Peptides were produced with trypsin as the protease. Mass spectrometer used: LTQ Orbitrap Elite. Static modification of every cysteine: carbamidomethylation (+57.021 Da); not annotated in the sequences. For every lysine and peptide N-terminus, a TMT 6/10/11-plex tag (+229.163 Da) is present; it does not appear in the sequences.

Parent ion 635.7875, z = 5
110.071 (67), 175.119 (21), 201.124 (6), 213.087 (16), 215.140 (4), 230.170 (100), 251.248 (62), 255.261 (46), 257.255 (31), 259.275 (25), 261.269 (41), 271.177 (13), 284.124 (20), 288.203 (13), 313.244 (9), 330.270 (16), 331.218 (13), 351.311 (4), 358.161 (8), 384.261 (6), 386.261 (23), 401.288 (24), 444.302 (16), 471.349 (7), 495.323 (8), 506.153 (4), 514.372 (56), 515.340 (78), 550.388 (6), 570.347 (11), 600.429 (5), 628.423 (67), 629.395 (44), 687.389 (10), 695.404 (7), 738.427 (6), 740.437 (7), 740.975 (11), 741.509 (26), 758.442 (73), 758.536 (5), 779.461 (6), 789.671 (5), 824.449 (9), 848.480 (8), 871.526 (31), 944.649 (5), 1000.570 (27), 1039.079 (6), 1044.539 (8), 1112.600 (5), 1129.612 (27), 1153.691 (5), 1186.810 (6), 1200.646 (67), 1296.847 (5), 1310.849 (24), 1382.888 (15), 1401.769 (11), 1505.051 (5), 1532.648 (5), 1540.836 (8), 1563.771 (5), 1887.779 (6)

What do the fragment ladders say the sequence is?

The precursor's neutral mass is 3173.901 Da, given m/z 635.7875 and charge 5+.

y series (read from the C-terminus; start 19.018, water plus a proton):
y1 175.119: +156.101 = R
y2 288.203: +113.084 = L/I
y3 401.288: +113.085 = L/I
y4 514.372: +113.084 = L/I
y5 629.395: +115.023 = D
y6 758.442: +129.047 = E
y7 871.526: +113.084 = L/I
y8 1000.570: +129.044 = E
y9 1129.612: +129.042 = E
y10 1200.646: +71.034 = A
From the last y ion up to MH+: 1974.26 = residues left unassigned

The b series is read from the N-terminus and starts from a proton (1.007):
b1 331.218: +330.211 = T with the terminal +229.16
b2 444.302: +113.084 = L/I
b3 515.340: +71.038 = A
b4 628.423: +113.083 = L/I
b5 741.509: +113.086 = L/I
b? 1310.849: +569.340 = residues left unassigned

From b 1310.849, y 1200.646 and the neutral mass: 664.42 = residues left unassigned

The steps fix TLALL[569.340][664.42]AEELEDLLLR, where a mass stands for residues that they leave open. L = Leu or Ile.

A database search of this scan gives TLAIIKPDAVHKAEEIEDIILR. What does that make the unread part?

The gap of 569.340 is K(tmt)PD, calculated 569.338.
The gap of 664.42 is AVHK(tmt), calculated 664.422.
Its calculated mass is 3173.900 Da, and the precursor gives 3173.901.

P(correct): 0.99
Ions assigned: imm. H = 110.07; y1 = 175.12; internal PD = 213.09; whole tag = 230.17; y2-17 = 271.18; internal PDA = 284.12; y2 = 288.20; b1 = 331.22; internal IED = 358.16; y3-17 = 384.26; y3 = 401.29; b2 = 444.30; internal IK = 471.35; internal HK = 495.32; y4 = 514.37; b3 = 515.34; internal KPD = 570.35; a4 = 600.43; b4 = 628.42; y5 = 629.40; internal KAEE = 687.39; internal HKAE = 695.40; y6-18 = 740.44; b10(2+) = 740.98; b5 = 741.51; y6 = 758.44; y11(2+) = 779.46; y7 = 871.53; y8 = 1000.57; y16(2+) = 1039.08; y9 = 1129.61; y10 = 1200.65; b8 = 1310.85